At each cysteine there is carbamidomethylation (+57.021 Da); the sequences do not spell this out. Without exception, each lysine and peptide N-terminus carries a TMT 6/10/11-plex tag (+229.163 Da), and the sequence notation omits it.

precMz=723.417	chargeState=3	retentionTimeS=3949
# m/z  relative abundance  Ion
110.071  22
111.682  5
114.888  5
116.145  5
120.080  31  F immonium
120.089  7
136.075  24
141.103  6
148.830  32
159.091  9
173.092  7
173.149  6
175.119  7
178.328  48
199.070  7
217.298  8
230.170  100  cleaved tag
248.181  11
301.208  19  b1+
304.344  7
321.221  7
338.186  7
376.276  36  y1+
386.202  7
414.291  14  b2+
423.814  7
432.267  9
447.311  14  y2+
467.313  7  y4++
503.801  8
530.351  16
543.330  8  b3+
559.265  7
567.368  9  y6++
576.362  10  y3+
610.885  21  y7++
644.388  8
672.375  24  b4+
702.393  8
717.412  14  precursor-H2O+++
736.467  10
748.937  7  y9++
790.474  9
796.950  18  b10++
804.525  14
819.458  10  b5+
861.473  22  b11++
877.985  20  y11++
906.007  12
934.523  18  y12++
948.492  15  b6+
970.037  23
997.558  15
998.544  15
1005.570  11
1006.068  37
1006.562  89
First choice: AIEEFESSLKEAK
Confidence: high, 99%
Close rivals: -
Matched intensity: 44% | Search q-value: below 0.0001 | Organism: Homo sapiens | Precursor neutral mass: 2167.229 Da

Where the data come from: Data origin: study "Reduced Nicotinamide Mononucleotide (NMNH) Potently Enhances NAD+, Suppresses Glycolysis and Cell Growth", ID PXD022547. Sample from Homo sapiens. The enzyme used for digestion was trypsin. Run on Orbitrap Fusion Lumos, fragmented with HCD.